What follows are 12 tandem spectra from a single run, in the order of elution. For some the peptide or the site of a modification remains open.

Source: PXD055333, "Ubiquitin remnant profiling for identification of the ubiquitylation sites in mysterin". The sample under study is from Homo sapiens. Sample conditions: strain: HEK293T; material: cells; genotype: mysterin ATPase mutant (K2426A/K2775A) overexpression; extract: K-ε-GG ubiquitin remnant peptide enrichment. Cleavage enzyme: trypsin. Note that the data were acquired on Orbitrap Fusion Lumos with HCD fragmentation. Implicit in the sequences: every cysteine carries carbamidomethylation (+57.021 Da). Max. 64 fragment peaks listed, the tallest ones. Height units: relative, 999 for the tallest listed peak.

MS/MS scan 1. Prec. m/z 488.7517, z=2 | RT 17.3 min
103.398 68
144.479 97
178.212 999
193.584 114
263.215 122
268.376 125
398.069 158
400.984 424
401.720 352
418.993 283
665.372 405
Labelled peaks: 665.37 [y4] | 401.72 [y5++ +H]
Matches: {"SSHK[+114.0429]TFR": "highly likely"}
Modified residues: a diglycine remnant of ubiquitin on K4
Explained intensity: 24%
Cleavages seen: 2 of 6
From protein: Large ribosomal subunit protein eL39 (RPL39, P62891)

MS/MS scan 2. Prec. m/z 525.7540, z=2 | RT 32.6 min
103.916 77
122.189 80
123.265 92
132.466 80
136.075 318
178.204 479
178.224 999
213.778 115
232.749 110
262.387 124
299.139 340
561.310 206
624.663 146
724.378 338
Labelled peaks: 561.31 [y4] | 724.38 [y5 +Y] | 299.14 [a2] | 136.08 [immonium Y]
Matches: {"YYYSGK[+114.0429]R": "highly likely"}
Modified residues: a diglycine remnant of ubiquitin on K6
Explained intensity: 34%
Cleavages seen: 2 of 6
From protein: Histone lysine demethylase PHF8 (PHF8, Q9UPP1)

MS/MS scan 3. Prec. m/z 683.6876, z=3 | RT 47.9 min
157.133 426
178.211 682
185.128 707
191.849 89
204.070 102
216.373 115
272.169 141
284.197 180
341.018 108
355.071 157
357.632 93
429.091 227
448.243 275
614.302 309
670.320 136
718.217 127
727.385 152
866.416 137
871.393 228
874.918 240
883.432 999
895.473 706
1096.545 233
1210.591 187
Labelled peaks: 272.17 [y2 +PR] | 614.30 [y5 +NNN] | 727.39 [y6 +L] | 895.47 [y8 +PA] | 448.24 [y8++] | 1096.55 [y11 +GGS] | 1210.59 [y12 +N] | 883.43 [y16++] | 185.13 [b2 +AI] | 284.20 [b3 +V] | 874.92 [y16-NH3++] | 157.13 [a2]
Matches: {"AIVPESK[+114.0429]NGGSPALNNNPR": "highly likely"}
Modified residues: a diglycine remnant of ubiquitin on K7
Explained intensity: 67%
Cleavages seen: 8 of 18
From protein: Phospholipid phosphatase 3 (PLPP3, O14495)

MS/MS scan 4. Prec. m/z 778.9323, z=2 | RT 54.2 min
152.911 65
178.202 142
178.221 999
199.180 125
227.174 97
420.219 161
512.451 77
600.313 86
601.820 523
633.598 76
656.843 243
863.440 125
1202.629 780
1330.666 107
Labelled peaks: 420.22 [y4] | 863.44 [y8] | 1202.63 [y10 +PK[+114.0429]] | 601.82 [y10++] | 1330.67 [y11 +Q] | 227.17 [b2 +LL] | 656.84 [y11-H2O++] | 199.18 [a2]
Matches: {"LLQPK[+114.0429]NVMVSTGR": "highly likely"}
Modified residues: a diglycine remnant of ubiquitin on K5
Explained intensity: 60%
Cleavages seen: 4 of 12

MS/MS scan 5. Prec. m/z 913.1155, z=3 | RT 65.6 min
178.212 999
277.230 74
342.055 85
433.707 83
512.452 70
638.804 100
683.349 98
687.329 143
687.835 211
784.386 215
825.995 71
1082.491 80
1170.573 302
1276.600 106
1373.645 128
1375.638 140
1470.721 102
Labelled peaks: 1082.49 [y9] | 1276.60 [y11 +PP] | 638.80 [y11++] | 1373.65 [y12 +P] | 687.33 [y12++] | 1470.72 [y13 +P] | 784.39 [y14++ +P] | 1170.57 [b9] | 687.84 [y12++ iso1]
Matches: {"K[+114.0429]QENKDEALPPPPPPEFCPAFSK": "about even", "KQENK[+114.0429]DEALPPPPPPEFCPAFSK": "less likely"}
These differ only in where the modification sits.

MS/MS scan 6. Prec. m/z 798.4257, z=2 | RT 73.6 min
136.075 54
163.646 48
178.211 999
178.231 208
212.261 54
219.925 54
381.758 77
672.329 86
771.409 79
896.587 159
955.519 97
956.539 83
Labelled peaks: 672.33 [y5] | 771.41 [y6 +V] | 955.52 [y8 +AL] | 136.08 [immonium Y]
Matches: {"[-17.0265]-QSISK[+114.0429]ALVAYYQK": "highly likely"}
Modified residues: cyclisation to pyroglutamate on the N-terminus and a diglycine remnant of ubiquitin on K5
Explained intensity: 16%
Cleavages seen: 3 of 12
From protein: Small ribosomal subunit protein uS9 (RPS16, P62249)

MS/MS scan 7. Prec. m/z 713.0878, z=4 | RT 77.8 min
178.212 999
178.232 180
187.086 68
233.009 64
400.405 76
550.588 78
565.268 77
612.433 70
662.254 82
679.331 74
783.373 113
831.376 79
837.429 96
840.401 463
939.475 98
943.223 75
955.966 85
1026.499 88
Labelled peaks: 565.27 [y4] | 783.37 [y6 +AF] | 840.40 [y7 +G] | 939.48 [y8 +V] | 1026.50 [y9 +S]
Matches: {"GDHSHLFDSK[+114.0429]DPPIYSVGAFENFR": "about even"}

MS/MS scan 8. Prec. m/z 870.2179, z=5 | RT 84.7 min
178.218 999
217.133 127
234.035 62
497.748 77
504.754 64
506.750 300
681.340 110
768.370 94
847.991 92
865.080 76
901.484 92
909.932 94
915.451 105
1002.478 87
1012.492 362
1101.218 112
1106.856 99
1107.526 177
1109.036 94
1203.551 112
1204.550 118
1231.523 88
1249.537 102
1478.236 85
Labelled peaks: 681.34 [y7] | 768.37 [y8 +S] | 1012.49 [y10 +PF] | 506.75 [y10++] | 909.93 [b16++] | 497.75 [y10-H2O++]
Matches: {"QTKNDPFTSDPFTKNPSLPSK[+114.0429]LDPFESSDPFSSSSVSSK": "less likely", "QTK[+114.0429]NDPFTSDPFTKNPSLPSKLDPFESSDPFSSSSVSSK": "less likely", "QTKNDPFTSDPFTK[+114.0429]NPSLPSKLDPFESSDPFSSSSVSSK": "less likely"}
These differ only in where the modification sits.

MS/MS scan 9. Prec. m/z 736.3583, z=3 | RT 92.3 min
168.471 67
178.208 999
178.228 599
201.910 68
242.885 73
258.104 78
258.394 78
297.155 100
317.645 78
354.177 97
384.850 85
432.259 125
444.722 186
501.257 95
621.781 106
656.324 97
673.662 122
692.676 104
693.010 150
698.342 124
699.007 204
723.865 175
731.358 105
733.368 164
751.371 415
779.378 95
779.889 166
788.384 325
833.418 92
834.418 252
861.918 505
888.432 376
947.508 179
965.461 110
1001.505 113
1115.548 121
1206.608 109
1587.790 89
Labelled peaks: 432.26 [y4] | 751.37 [y7 +GFD] | 888.43 [y8 +H] | 444.72 [y8++] | 1001.51 [y9 +I] | 501.26 [y9++] | 1115.55 [y10 +N] | 723.87 [y13++ +SLM] | 788.38 [y14++ +E] | 861.92 [y15++ +F] | 733.37 [y7-H2O] | 779.38 [y14-H2O++]
Matches: {"[+42.0106]-AEK[+114.0429]FESLMNIHGFDLGSR": "highly likely"}
Modified residues: acetylation on the N-terminus and a diglycine remnant of ubiquitin on K3
Explained intensity: 38%
Cleavages seen: 8 of 17
From protein: Mitogen-activated protein kinase 6 (MAPK6, Q16659)

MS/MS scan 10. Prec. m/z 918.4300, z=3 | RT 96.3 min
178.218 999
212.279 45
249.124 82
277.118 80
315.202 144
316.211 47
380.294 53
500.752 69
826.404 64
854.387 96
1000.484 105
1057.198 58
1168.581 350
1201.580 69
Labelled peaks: 315.20 [y3 +PAK] | 1000.48 [y8] | 500.75 [y8++] | 1168.58 [y10 +PA] | 277.12 [b2 +EF] | 249.12 [a2]
Matches: {"EFFWNVEEDFK[+114.0429]PAPECWIPAK": "about even"}

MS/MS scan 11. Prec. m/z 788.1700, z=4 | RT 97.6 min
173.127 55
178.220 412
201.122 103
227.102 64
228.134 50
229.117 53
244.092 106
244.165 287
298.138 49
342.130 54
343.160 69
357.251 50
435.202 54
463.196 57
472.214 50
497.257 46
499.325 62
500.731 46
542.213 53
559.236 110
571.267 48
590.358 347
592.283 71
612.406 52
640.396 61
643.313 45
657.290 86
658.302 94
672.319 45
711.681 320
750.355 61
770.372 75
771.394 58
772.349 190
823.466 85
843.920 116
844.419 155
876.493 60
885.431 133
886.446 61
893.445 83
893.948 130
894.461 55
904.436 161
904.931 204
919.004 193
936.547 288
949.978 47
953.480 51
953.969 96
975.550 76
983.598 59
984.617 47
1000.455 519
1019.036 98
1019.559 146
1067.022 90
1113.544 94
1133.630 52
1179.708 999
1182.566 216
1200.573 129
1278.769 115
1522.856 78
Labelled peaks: 244.17 [y2 +PK] | 357.25 [y3 +L] | 499.33 [y5 +AA] | 612.41 [y6 +L] | 983.60 [y8 +K[+114.0429]E] | 1179.71 [y10 +PV] | 590.36 [y10++] | 1278.77 [y11 +V] | 919.00 [y16++] | 975.55 [y17++ +L] | 643.31 [b6] | 772.35 [b7 +E] | 885.43 [b8 +L] | 1000.46 [b9 +D] | 500.73 [b9++] | 1113.54 [b10 +L] | 1200.57 [b11 +S] | 227.10 [b2-NH3] | 1182.57 [b11-H2O] | 592.28 [b11-NH3++] | 173.13 [internal LS-CO] | 201.12 [internal LS] | 228.13 [internal LN] | 229.12 [internal LD] | 244.09 [internal NE] | 343.16 [internal DLN]
Matches: {"DKLDGNELDLSLSDLNEVPVK[+114.0429]ELAALPK": "almost certain"}
Modified residues: a diglycine remnant of ubiquitin on K21
Explained intensity: 52%
Cleavages seen: 14 of 27
From protein: Leucine-rich repeat-containing protein 59 (LRRC59, Q96AG4)

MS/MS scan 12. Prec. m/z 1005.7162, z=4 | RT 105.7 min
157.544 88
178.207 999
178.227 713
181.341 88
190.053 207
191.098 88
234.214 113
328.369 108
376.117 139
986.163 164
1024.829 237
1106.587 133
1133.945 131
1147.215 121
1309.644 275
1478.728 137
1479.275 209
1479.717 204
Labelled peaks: 1106.59 [y9] | 1478.73 [y24++] | 986.16 [y24+++] | 190.05 [b1 +[+42.0106]-M[+15.9949]] | 376.12 [b3 +EG]
Matches: {"[+42.0106]-M[+15.9949]EGMDVDLDPELMQKFSCLGTTDK[+114.0429]DVLISEFQR": "about even", "[+42.0106]-M[+15.9949]EGMDVDLDPELMQK[+114.0429]FSCLGTTDKDVLISEFQR": "less likely"}
These differ only in where the modification sits.